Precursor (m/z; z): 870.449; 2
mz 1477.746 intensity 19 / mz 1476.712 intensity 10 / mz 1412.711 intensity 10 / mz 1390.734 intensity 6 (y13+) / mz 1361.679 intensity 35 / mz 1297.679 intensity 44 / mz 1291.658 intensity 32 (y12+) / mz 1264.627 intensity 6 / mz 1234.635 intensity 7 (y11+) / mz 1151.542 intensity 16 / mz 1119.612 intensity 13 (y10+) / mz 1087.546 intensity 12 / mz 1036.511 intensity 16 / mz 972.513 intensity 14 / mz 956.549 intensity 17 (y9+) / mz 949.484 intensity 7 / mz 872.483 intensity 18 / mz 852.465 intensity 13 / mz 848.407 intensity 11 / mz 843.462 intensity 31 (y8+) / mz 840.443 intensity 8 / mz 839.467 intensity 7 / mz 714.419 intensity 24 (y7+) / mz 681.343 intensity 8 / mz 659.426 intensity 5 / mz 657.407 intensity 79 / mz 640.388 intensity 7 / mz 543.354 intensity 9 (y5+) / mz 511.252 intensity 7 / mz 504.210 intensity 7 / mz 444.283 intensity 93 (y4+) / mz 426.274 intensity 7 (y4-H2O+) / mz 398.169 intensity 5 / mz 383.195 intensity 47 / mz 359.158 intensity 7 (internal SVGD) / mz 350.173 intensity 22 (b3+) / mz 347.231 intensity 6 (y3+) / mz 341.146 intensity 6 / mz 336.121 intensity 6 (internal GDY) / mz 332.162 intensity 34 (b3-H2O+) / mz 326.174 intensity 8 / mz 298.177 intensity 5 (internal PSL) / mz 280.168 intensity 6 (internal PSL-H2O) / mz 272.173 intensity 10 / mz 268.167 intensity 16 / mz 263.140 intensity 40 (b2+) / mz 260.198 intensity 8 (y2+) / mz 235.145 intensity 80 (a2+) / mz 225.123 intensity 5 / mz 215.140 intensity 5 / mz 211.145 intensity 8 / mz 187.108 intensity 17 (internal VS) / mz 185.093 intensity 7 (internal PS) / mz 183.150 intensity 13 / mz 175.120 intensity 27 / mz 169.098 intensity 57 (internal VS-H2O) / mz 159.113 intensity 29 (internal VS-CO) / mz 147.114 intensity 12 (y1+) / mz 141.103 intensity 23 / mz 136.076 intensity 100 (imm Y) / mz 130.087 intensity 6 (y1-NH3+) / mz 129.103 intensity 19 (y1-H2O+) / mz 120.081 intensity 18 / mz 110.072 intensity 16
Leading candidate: YVSVGDYIEGNVPSLK - 99%
Modified residues: none; Chemical formula: C79H122N18O26; Cleavages seen: 13 of 15; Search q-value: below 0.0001; Order not fixed by the main ion series: Y1-V2, G10-N11

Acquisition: The proteins were cleaved with trypsin. The method of fragmentation was HCD.